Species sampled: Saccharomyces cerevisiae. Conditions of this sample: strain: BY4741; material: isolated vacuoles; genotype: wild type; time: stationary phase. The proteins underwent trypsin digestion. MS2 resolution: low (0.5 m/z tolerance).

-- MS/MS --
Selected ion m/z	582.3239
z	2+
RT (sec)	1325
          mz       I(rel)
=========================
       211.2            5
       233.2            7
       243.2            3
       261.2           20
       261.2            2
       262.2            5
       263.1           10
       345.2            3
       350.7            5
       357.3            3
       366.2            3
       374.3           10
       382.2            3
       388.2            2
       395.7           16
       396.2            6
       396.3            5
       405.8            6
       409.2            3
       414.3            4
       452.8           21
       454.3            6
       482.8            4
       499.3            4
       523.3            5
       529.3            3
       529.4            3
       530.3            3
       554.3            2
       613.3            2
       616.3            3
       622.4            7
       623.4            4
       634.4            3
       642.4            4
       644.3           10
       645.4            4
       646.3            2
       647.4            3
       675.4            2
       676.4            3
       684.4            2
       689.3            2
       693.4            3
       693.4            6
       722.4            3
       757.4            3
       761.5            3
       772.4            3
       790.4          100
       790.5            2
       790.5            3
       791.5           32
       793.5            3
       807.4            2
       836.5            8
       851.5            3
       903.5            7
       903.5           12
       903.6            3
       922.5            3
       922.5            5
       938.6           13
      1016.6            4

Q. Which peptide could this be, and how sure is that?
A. FLLPAVNFDK
Match probability: 99%
Other contenders: n/a

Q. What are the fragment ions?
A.
233.2  a2
243.2  b2-H2O
261.2  b2
262.2  y2
374.3  b3
395.7  y7^2+
409.2  y3
523.3  y4
622.4  y5
675.4  y6-H2O
676.4  y6-NH3
693.4  y6
772.4  y7-H2O
790.4  y7
903.5  y8
1016.6  y9

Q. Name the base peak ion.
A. The peak at m/z 790.4 is y7: the last 7 residues (PAVNFDK), charge 1+.